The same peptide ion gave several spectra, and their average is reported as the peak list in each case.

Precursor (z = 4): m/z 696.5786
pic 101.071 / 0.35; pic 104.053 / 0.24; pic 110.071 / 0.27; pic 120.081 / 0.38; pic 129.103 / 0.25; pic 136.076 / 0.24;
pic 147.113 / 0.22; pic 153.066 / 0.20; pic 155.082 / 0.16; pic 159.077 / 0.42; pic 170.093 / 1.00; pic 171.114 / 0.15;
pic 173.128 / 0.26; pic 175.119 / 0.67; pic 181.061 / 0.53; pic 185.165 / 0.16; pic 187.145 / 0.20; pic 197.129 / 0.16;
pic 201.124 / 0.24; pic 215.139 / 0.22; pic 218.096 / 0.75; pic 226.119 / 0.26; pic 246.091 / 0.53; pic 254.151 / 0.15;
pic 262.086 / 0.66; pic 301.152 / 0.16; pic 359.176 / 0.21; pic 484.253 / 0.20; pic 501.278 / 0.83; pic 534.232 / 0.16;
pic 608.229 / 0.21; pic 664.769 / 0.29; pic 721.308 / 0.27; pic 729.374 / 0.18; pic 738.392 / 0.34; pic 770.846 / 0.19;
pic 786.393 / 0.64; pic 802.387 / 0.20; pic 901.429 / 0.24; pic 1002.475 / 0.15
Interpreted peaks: y1 = 175.119, y4 = 501.278, y6 = 729.374, y7 = 786.393, y8 = 901.429, y9 = 1002.475, b2 = 246.091, b3 = 359.176, y4-NH3 = 484.253, a2 = 218.096, internal TGAA = 301.152, Imm-Q = 101.071, Imm-M = 104.053
Putative peptide: NMITGAAQM(ox)DGAILVVAATDGPMPQTR and a potassium ion in place of a proton (+37.956 Da), position not fixed by the fragments (medium, 80%); else NM(ox)ITGAAQMDGAILVVAATDGPMPQTR with a potassium ion in place of a proton (+37.956 Da); the site is not settled (very low, 10%)

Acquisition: Species of origin: Escherichia coli. Fragmentation: HCD.